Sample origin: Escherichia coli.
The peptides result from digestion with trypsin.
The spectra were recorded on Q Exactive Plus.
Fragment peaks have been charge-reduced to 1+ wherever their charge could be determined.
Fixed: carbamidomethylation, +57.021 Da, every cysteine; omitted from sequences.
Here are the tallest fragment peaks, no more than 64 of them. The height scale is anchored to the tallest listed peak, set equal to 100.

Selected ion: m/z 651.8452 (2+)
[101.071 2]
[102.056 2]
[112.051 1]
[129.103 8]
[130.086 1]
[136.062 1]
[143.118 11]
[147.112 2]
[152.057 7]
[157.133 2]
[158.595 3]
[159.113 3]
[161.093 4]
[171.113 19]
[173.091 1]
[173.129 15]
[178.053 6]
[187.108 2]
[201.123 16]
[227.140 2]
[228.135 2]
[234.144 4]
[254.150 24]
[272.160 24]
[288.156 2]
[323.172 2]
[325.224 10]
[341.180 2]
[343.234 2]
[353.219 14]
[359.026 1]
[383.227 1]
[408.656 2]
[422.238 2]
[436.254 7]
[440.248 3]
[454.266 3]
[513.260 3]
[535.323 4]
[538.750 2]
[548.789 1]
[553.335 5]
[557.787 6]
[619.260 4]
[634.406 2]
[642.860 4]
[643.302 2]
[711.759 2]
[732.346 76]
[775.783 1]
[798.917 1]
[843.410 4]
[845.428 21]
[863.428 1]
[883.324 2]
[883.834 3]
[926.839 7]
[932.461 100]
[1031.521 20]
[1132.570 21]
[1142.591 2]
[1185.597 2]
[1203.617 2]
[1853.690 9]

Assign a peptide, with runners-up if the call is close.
{"VATVSLPRSCAAA": "99%"}

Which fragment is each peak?
932.46 y9
732.35 y7
272.16 b3
254.15 b3-H2O
845.43 y8
1132.57 y11
1031.52 y10
171.11 b2
201.12 internal-TV
173.13 internal-TV-CO
353.22 b4-H2O
143.12 a2
557.79 y11-H2O^2
553.34 b6-H2O
161.09 y2
159.11 internal-VS-CO
440.25 b5-H2O
1185.60 y12-H2O
1142.59 b11
1203.62 y12
187.11 internal-VS
288.16 internal-TVS
173.09 internal-AT

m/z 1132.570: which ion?
m/z 1132.570, ion y11, the last 11 residues (TVSLPRSCAAA), charge 1+.

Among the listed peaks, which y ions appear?
y2, y7, y8, y9, y10, y11 and y12.